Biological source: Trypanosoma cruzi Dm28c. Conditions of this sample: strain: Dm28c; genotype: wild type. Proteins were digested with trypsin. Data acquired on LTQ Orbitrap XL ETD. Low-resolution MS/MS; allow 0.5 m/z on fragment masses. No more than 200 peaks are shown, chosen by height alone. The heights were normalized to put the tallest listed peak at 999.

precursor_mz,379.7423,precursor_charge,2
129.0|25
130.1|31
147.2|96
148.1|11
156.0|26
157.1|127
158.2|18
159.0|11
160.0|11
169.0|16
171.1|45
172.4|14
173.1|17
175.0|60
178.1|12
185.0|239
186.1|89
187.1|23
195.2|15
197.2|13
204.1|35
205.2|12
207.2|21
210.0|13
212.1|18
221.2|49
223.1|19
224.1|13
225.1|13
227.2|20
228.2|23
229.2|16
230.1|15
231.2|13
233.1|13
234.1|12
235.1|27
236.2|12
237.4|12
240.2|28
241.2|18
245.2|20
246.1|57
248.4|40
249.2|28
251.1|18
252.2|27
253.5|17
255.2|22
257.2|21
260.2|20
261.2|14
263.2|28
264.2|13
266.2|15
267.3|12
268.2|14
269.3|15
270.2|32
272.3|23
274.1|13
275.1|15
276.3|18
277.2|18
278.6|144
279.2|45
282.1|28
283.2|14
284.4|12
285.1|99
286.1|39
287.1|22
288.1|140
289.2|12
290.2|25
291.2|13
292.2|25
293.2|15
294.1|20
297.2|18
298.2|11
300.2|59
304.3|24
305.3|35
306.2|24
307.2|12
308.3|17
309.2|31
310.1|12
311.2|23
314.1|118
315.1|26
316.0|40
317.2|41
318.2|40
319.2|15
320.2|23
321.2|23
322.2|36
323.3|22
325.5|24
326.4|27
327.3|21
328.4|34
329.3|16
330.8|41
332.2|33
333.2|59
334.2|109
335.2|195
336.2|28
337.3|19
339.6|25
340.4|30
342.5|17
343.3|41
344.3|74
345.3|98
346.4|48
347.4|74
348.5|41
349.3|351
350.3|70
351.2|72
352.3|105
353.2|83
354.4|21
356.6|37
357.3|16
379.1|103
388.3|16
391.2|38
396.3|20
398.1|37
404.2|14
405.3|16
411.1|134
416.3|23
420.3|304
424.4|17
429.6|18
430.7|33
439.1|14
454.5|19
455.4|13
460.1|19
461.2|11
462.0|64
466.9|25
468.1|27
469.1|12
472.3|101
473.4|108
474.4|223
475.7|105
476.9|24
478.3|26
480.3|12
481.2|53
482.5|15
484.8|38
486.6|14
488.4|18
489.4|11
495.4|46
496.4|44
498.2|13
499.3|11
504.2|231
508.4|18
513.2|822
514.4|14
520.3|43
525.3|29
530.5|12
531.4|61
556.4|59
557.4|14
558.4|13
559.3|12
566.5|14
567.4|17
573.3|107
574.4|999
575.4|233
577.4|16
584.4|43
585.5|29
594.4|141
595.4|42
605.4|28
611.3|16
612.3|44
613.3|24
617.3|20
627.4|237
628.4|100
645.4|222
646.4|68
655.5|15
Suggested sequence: LATQVVK
P(correct): 0.99
Close rivals: nothing close
Formula: C34H63N9O10 | Calculated monoisotopic mass: 757.4698 Da | Matched intensity: 34% | Protein: T-complex protein 1 subunit epsilon (TCDM_04420, V5DHJ5) | Location: 515-521 | Measured neutral mass: 757.470 Da
Matched peaks: 147.2 (y1), 157.1 (a2), 185.0 (b2), 246.1 (y2), 345.3 (y3), 473.4 (y4), 513.2 (b5), 514.4 (b5 isotope), 574.4 (y5), 575.4 (y5 isotope), 594.4 (b6-H2O), 612.3 (b6), 627.4 (y6-H2O), 628.4 (y6-H2O isotope), 645.4 (y6), 646.4 (y6 isotope)